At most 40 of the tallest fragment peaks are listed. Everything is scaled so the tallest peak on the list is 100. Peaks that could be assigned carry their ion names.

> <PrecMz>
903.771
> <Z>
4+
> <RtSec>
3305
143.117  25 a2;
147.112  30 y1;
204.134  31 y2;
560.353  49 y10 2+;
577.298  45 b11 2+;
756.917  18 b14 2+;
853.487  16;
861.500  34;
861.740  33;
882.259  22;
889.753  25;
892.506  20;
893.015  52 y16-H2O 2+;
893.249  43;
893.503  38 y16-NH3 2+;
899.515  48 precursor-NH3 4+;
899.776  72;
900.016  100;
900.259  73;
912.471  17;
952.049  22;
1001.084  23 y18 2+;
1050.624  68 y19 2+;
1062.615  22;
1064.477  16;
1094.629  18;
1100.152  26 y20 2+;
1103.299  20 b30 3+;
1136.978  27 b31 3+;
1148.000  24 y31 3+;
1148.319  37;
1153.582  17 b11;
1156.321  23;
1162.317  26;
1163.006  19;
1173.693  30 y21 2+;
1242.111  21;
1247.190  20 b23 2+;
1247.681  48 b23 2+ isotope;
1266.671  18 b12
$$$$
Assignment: AVQEAQRAGIEIFVVVVGRQVNEPHIRVLVTGK 90%
Modified residues: none; Theoretical neutral mass: 3611.0424 Da; Matched intensity: 50%; Protein: Collagen alpha-1(VI) chain (COL6A1, P12109); Position in protein: 958-990

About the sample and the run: This sample is of Homo sapiens origin. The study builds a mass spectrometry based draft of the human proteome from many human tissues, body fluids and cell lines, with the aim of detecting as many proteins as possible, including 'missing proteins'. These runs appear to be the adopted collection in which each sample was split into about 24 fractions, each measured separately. The protease here was trypsin. Ions fragmented via HCD.